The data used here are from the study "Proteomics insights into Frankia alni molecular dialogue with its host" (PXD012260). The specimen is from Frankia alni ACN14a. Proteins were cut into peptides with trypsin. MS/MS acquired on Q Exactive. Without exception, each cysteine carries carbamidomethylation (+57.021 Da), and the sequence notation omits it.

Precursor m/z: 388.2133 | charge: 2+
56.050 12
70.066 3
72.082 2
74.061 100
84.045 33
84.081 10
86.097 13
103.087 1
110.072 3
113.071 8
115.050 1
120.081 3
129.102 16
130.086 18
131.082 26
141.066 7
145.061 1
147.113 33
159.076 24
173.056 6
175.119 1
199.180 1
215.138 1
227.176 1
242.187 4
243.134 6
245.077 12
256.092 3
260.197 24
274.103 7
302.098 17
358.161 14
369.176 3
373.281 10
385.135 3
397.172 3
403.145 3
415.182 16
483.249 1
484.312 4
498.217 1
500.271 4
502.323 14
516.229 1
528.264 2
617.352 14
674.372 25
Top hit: TGDELLK [99%]
PTMs: none
Formula: C33H58N8O13
Monoisotopic mass: 774.4123 Da
Error: -0.4 ppm
Explained intensity: 91%
Protein match: Small ribosomal subunit protein uS4 (rpsD, Q0RRP4)
Residues: 88-94
Protein's organism: Frankia alni
Identified fragments:
74.061 → a1
84.045 → imm E-H2O
84.081 → imm K-NH3
86.097 → imm L/I
129.102 → y1-H2O
130.086 → y1-NH3
131.082 → a2
141.066 → b2-H2O
145.061 → int GD-CO
147.113 → y1
159.076 → b2
173.056 → int GD
199.180 → int LL-CO
215.138 → int EL-CO
227.176 → int LL
242.187 → y2-H2O
243.134 → int EL
245.077 → int DE
256.092 → b3-H2O
260.197 → y2
274.103 → b3
302.098 → int GDE
358.161 → int DEL
373.281 → y3
385.135 → b4-H2O
403.145 → b4
415.182 → int GDEL
484.312 → y4-H2O
498.217 → b5-H2O
502.323 → y4
516.229 → b5
617.352 → y5
674.372 → y6